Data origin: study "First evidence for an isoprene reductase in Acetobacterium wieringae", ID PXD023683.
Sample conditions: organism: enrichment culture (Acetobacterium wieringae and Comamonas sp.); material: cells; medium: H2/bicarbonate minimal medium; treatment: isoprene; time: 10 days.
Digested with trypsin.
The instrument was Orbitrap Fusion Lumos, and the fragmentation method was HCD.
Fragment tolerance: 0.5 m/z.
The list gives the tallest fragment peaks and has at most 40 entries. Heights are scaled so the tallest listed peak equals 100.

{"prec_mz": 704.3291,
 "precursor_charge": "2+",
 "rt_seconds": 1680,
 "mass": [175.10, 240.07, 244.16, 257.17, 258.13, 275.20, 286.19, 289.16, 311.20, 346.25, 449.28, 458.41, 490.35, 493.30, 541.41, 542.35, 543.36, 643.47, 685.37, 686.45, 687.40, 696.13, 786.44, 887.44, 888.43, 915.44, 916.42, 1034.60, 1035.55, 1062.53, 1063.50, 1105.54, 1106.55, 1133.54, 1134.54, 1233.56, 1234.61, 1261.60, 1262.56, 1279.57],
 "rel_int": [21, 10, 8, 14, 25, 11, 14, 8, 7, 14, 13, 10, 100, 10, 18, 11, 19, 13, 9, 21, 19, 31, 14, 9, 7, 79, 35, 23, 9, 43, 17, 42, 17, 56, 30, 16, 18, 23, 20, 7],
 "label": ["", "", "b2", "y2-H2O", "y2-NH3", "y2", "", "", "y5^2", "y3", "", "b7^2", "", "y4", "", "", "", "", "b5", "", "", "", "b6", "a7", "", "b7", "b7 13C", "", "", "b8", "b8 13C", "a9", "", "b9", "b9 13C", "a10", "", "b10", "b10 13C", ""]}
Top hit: SRDYYTEFAQK [0.99]
Chemical formula: C63H90N16O21
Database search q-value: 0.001
Residues the ladder does not order: S1-R2, D3-Y5